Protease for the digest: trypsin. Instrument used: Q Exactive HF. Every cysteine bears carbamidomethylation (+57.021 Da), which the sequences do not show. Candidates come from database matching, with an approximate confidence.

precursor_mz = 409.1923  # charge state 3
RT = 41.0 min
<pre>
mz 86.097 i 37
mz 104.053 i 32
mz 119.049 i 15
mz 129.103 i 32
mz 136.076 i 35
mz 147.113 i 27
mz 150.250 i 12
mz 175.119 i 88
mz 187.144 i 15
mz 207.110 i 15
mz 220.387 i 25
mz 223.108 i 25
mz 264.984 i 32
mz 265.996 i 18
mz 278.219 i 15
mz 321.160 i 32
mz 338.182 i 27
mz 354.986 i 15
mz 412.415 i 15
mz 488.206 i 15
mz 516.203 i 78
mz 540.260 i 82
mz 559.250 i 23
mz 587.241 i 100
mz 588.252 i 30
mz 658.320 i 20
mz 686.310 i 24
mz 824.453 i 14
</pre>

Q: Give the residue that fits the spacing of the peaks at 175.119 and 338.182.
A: Spacing 163.063 -> tyrosine (Y), residue mass 163.063.

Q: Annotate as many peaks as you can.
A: 104.05 -> imm. M | 136.08 -> imm. Y | 175.12 -> y1 | 338.18 -> y2 | 488.21 -> a4 | 516.20 -> b4 | 540.26 -> y4 | 559.25 -> a5 | 587.24 -> b5 | 686.31 -> b6

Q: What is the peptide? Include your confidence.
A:
1. DRDEAVMAYR (prob. 99%)

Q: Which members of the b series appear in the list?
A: b4, b5 and b6.